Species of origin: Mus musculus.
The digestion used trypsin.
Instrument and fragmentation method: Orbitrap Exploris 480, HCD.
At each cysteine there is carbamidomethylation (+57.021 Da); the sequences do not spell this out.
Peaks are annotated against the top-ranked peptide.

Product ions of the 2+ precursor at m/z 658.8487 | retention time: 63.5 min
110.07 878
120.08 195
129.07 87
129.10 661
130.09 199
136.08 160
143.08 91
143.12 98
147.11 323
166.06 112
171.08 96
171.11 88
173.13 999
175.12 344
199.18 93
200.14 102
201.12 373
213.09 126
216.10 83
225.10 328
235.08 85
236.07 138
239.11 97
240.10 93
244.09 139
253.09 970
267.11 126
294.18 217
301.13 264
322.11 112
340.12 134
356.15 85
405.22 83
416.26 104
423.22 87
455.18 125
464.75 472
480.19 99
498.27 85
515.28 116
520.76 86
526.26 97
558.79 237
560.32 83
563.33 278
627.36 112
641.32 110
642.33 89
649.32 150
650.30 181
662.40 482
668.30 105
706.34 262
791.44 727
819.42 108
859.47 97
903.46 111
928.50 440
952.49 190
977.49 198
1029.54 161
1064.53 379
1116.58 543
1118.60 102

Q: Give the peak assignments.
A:
175.12	y1
416.26	y3
563.33	y4
662.40	y5
791.44	y6
928.50	y7
464.75	y7(2+)
1029.54	y8
515.28	y8(2+)
1116.58	y9
558.79	y9(2+)
201.12	b2
526.26	b5
173.13	a2
498.27	a5
239.11	internal-TH
267.11	internal-HE
110.07	immonium H
120.08	immonium F

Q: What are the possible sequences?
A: TVSTHEVFLQR
Probability correct: 0.99

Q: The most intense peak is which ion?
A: Ion a2 is the peak at m/z 173.13: the first 2 residues (TV), charge 1+, minus CO.

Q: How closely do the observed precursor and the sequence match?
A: The calculated m/z is 658.8515, so the error is -4.3 ppm.

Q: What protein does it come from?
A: Sorting nexin-5 (Snx5, Q9D8U8), residues 139 to 149.